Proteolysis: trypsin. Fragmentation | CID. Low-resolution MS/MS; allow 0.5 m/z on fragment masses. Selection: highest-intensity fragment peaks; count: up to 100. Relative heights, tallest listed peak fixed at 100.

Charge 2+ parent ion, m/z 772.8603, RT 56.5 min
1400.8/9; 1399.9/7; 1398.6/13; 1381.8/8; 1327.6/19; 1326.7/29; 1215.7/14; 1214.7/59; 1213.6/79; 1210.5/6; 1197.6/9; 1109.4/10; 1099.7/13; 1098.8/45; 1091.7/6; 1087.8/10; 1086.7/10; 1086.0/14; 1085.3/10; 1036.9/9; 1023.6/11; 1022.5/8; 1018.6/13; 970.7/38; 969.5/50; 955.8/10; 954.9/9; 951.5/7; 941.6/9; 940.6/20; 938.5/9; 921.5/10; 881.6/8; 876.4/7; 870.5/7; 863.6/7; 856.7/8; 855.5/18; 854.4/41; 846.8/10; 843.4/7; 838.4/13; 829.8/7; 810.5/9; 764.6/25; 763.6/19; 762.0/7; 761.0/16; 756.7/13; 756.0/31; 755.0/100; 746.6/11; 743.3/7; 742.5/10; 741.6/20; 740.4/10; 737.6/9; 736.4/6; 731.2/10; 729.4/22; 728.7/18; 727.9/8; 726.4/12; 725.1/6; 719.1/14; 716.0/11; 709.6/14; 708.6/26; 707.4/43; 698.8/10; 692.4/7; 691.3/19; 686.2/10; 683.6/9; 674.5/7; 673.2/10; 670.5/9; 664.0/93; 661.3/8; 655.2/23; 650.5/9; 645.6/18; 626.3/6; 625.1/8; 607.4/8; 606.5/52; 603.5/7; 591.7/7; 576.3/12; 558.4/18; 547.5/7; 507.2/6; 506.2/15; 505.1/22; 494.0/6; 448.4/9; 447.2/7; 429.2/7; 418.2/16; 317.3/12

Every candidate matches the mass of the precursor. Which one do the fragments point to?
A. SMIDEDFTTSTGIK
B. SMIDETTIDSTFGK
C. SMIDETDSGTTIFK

SMIDEDFTTSTGIK, option A. Matched b and y ion counts: 17 for A, 10 for B and 11 for C.

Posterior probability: 99%
Peak labels:
317.3  y(3)
418.2  y(4)
429.2  b(4)-H2O
447.2  b(4)
576.3  b(5)
606.5  y(6)
664.0  y(12)^2
673.2  b(6)-H2O
691.3  b(6)
692.4  b(6)+i
707.4  y(7)
729.4  y(13)^2
838.4  b(7)
854.4  y(8)
855.5  y(8)+i
921.5  b(8)-H2O
951.5  y(9)-H2O
969.5  y(9)
970.7  y(9)+i
1022.5  b(9)-H2O
1098.8  y(10)
1099.7  y(10)+i
1109.4  b(10)-H2O
1210.5  b(11)-H2O
1213.6  y(11)
1214.7  y(11)+i
1326.7  y(12)
1327.6  y(12)+i
1398.6  b(13)